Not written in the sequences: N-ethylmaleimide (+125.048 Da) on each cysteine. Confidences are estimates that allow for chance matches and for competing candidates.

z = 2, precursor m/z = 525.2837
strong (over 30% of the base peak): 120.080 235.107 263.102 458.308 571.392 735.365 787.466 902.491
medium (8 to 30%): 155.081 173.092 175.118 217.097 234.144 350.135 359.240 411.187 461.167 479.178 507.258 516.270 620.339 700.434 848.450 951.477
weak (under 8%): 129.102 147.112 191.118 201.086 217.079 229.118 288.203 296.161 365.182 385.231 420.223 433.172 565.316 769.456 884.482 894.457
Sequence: FDSEIVALR
Conf.: very strong
Competing matches: none
PTMs: none
Formula: C47H76N12O15
Monoisotopic mass: 1048.5553 Da
Precursor mass error: -2.3 ppm
Bond coverage: 8 of 8
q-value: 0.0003
Observed mass: 1048.553 Da
Order not shown by the fragments: none
Matched peaks: 120.08 (imm(F)), 175.12 (y1), 217.08 (internal-SE), 235.11 (a2), 263.10 (b2), 288.20 (y2), 350.14 (b3), 359.24 (y3), 385.23 (y7-H2O²⁺), 458.31 (y4), 461.17 (b4-H2O), 479.18 (b4), 571.39 (y5), 700.43 (y6), 769.46 (y7-H2O), 787.47 (y7), 884.48 (y8-H2O), 902.49 (y8)

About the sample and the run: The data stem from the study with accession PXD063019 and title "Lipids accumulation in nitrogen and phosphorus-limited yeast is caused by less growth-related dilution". The study covers Yarrowia lipolytica and Rhodotorula toruloides. Sample conditions: strain: IFO0880; material: cells; method: label-free data-dependent acquisition, Orbitrap Fusion Lumos. Digestion enzyme: trypsin. How were the ions fragmented? By HCD.